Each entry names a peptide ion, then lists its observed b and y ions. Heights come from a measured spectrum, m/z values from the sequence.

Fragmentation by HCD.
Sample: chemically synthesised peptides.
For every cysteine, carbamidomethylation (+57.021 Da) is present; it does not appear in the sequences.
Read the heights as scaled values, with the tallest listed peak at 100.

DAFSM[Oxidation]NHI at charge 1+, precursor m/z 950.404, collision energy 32
187.071 | 4 b2
269.161 | 100 y2
334.140 | 18 b3
383.204 | 43 y3
421.172 | 14 b4
530.239 | 13 y4
568.207 | 5 b5
617.271 | 25 y5
682.250 | 4 b6
764.340 | 10 y6
819.309 | 26 b7
835.377 | 7 y7

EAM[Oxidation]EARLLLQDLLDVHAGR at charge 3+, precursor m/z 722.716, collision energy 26
175.119 | 5 y1
201.087 | 5 b2
220.622 | 12 y4^2
232.140 | 11 y2
270.156 | 22 y5^2
303.178 | 22 y3
327.670 | 14 y6^2
348.122 | 4 b3
384.212 | 26 y7^2
409.197 | 5 b7^2
440.236 | 47 y4
440.754 | 26 y8^2
465.739 | 11 b8^2
477.165 | 2 b4
498.267 | 11 y9^2
522.281 | 11 b9^2
539.305 | 32 y5
548.202 | 2 b5
562.296 | 17 y10^2
586.311 | 13 b10^2
618.838 | 12 y11^2
643.824 | 84 b11^2
654.332 | 100 y6
675.380 | 2 y12^2
700.366 | 26 b12^2
704.303 | 4 b6
756.908 | 7 b13^2
767.416 | 86 y7
809.973 | 2 y14^2
814.422 | 11 b14^2
817.387 | 9 b7
845.492 | 9 y15^2
863.956 | 4 b15^2
880.500 | 16 y8
910.013 | 15 y16^2
930.471 | 22 b8
932.485 | 21 b16^2
968.004 | 8 b17^2
983.531 | 10 y17^2
995.527 | 32 y9
996.515 | 14 b18^2
1043.555 | 25 b9
1123.585 | 15 y10
1171.614 | 5 b10
1236.670 | 6 y11
1286.641 | 13 b11
1399.725 | 5 b12

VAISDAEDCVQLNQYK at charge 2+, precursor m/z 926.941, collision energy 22
147.113 | 25 y1
171.113 | 31 b2
284.197 | 26 b3
310.176 | 55 y2
371.229 | 16 b4
438.235 | 38 y3
486.256 | 30 b5
552.278 | 100 y4
557.293 | 32 b6
665.362 | 63 y5
686.336 | 40 b7
785.346 | 46 y13^2
793.420 | 88 y6
801.362 | 16 b8
841.888 | 75 y14^2
1052.519 | 31 y8
1060.462 | 37 b10
1167.546 | 77 y9
1188.520 | 35 b11
1296.589 | 44 y10
1301.604 | 32 b12
1367.626 | 28 y11
1482.653 | 38 y12
1569.685 | 56 y13

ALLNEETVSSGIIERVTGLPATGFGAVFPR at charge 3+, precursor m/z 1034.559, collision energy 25
185.128 | 24 b2
272.172 | 4 y2
298.213 | 11 b3
412.255 | 6 b4
419.240 | 4 y3
518.309 | 1 y4
541.298 | 11 b5
560.301 | 31 y11^2
589.346 | 2 y5
616.843 | 3 y12^2
646.367 | 5 y6
670.341 | 7 b6
771.388 | 4 b7
793.436 | 4 y7
806.931 | 4 b15^2
823.462 | 8 y16^2
850.457 | 8 y8
856.465 | 1 b16^2
870.457 | 6 b8
887.984 | 11 y17^2
906.989 | 2 b17^2
935.499 | 3 b18^2
944.526 | 19 y18^2
951.505 | 7 y9
957.489 | 2 b9
992.042 | 2 b19^2
1001.068 | 4 y19^2
1022.542 | 5 y10
1029.578 | 33 y20^2
1073.094 | 33 y21^2
1116.610 | 100 y22^2
1119.595 | 69 y11
1126.610 | 2 b22^2
1166.145 | 36 y23^2
1214.626 | 2 b12
1216.668 | 53 y24^2
1232.679 | 2 y12
1281.190 | 36 y25^2
1289.700 | 9 y13
1327.710 | 1 b13
1345.711 | 22 y26^2
1390.748 | 7 y14
1402.733 | 31 y27^2
1459.275 | 7 y28^2
1983.076 | 3 b19

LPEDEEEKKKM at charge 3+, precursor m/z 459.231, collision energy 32
150.058 | 15 y1
211.144 | 4 b2
267.675 | 2 y4^2
278.153 | 26 y2
332.197 | 5 y5^2
396.718 | 2 y6^2
406.248 | 11 y3
461.239 | 7 y7^2
518.753 | 22 y8^2
534.343 | 11 y4
583.274 | 32 y9^2
631.800 | 100 y10^2
663.386 | 7 y5
792.428 | 7 y6
921.471 | 6 y7
1036.498 | 17 y8
1165.541 | 8 y9